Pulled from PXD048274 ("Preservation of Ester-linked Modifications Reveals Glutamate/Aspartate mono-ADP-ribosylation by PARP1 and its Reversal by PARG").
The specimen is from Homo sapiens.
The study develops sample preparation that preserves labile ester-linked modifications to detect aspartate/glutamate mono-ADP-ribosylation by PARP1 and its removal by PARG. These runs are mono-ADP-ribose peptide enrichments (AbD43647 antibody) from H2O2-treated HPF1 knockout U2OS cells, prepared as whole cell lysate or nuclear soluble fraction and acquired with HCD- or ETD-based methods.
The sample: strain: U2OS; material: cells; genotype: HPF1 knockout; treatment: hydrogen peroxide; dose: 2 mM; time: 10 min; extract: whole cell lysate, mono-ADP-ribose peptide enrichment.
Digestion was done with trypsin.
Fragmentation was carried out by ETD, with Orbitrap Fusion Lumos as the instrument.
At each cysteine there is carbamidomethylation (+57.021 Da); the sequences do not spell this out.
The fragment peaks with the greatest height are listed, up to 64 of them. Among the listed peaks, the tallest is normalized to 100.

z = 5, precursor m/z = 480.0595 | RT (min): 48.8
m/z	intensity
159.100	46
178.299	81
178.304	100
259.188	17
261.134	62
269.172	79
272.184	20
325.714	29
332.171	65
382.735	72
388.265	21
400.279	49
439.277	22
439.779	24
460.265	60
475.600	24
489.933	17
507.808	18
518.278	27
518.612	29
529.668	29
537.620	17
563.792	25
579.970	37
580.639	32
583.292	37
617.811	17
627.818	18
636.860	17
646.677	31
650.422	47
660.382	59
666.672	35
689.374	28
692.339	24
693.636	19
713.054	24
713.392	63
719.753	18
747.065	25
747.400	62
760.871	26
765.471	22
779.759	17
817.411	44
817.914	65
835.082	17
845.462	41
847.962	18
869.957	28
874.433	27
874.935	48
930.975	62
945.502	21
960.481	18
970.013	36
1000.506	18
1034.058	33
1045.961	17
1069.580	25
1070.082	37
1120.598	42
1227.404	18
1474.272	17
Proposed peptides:
1. WGAKTVQGSGHQEHINIHKLR 99%
Molecular formula: C105H166N36O29
Monoisotopic mass: 2395.2621 Da
Precursor mass error: -0.4 ppm
Intensity explained: 62%
Protein match: Src substrate cortactin (CTTN, Q14247)
Protein positions: 39-59
Species: Homo sapiens
Precursor neutral mass: 2395.261 Da
Ion assignments: 159.100 z1+, 272.184 z2+, 400.279 z3+, 269.172 z4++, 650.422 z5+, 325.714 z5++, 382.735 z6++, 439.277 z7++, 507.808 z8++, 518.278 z13+++, 579.970 z15+++, 646.677 z17+++, 689.374 z18+++, 713.054 z19+++, 261.134 c2+, 332.171 c3+, 460.265 c4+, 660.382 c6+, 845.462 c8+, 563.792 c11++, 627.818 c12++, 692.339 c13++, 760.871 c14++, 817.411 c15++, 874.433 c16++, 583.292 c16+++, 930.975 c17++, 666.672 c18+++, 747.065 c20+++, 765.471 z6+H+, 439.779 z7++ isotope, 518.612 z13+++ isotope, 747.400 c20+++ isotope, 817.914 c15++ isotope, 874.935 c16++ isotope